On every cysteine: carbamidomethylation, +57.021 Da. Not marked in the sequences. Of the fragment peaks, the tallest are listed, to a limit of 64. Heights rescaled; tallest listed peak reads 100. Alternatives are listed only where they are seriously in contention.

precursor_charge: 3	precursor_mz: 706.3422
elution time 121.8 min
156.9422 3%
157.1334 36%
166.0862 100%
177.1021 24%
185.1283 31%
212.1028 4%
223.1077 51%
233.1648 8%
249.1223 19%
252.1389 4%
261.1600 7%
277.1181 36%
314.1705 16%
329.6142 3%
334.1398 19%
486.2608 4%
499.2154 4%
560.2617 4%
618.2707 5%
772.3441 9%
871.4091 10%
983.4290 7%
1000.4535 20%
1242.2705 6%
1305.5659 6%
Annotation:
y1 +F 166.0862
y2 +G 223.1077
y4 +FE 499.2154
b2 +AL 185.1283
b3 +E 314.1705
b5 +AT 486.2608
b8 +DGN 772.3441
b9 +V 871.4091
b10 +E 1000.4535
y3-H2O 334.1398
b10-NH3 983.4290
a2 157.1334
IF-CO internal 233.1648
FE-CO internal 249.1223
IF internal 261.1600
FE internal 277.1181
Top hit: ALEATDGNVEYAASLIFEGF [0.90]
Modified residues: none; Calculated mass: 2116.0001 Da; Explained intensity: 86%; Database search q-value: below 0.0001; Source protein: DNA damage-inducible protein 1 (SMACR_01698, A0A8S8ZYK0); Residues: 427-446; Protein's organism: Sordaria macrospora; Precursor neutral mass: 2116.005 Da; Order not fixed by the main ion series: A1-L2, A4-T5, D6-N8, Y11-I16, F17-E18

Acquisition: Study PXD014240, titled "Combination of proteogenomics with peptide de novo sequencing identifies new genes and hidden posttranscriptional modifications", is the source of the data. Sampled organism(s): Sordaria macrospora. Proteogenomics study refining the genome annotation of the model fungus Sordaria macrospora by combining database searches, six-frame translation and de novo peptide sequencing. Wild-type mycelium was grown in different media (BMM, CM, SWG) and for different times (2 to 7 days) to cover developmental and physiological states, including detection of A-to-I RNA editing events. Recorded for this sample: strain: R19027 (wild type); genotype: wild type; genome: PRJNA391581; material: mycelium; time: 7 days; medium: BMM liquid medium; method: trypsin digestion, pH 8. The protein sample was treated with trypsin for digestion.